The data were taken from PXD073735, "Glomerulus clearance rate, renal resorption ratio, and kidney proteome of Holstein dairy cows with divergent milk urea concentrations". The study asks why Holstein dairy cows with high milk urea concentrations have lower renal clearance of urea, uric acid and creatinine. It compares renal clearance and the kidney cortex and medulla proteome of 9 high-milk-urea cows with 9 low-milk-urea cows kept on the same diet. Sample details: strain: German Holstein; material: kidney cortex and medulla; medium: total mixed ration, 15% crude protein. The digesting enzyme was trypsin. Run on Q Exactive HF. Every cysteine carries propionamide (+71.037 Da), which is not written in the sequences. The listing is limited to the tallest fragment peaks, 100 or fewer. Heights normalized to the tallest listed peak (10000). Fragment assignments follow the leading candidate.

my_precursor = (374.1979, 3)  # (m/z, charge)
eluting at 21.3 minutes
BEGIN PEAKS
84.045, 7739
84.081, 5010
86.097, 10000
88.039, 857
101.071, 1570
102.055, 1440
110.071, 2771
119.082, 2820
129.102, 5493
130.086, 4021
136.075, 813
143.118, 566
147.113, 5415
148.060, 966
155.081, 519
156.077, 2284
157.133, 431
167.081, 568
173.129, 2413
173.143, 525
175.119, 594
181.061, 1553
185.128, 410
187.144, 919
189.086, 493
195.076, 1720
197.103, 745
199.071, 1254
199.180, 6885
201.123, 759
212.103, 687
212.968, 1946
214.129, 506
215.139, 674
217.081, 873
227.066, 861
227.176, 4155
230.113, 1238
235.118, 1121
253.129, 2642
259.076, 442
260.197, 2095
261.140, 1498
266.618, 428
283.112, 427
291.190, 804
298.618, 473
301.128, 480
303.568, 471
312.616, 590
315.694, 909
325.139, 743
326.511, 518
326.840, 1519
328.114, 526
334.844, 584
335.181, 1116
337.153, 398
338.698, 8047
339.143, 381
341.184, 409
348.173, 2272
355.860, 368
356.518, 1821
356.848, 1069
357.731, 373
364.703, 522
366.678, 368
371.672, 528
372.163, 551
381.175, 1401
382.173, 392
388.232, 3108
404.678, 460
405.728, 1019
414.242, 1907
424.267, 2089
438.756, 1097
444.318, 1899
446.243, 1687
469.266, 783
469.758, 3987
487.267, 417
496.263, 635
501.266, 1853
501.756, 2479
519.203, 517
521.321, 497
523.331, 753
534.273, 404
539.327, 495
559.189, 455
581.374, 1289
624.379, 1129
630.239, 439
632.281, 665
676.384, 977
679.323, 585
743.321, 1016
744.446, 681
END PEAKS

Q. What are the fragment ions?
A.
147.113 y1 +K
260.197 y2 +L
187.144 y3++ +L
444.318 y4 +A
581.374 y5 +H
291.190 y5++
744.446 y6 +Y
446.243 y7++ +M[Oxidation]
230.113 b2 +TQ
339.143 b5++ +M[Oxidation]YH
129.102 y1-H2O
130.086 y1-NH3
414.242 y7-CH4SO++
501.756 y8-NH3++
212.103 b2-H2O
372.163 internal YHA
519.203 internal M[Oxidation]YHA
84.045 Imm-Q-NH3
84.081 Imm-K-NH3
86.097 Imm-L/I
101.071 Imm-Q
110.071 Imm-H
136.075 Imm-Y

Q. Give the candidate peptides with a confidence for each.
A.
* TQM[Oxidation]YHALLK [confident]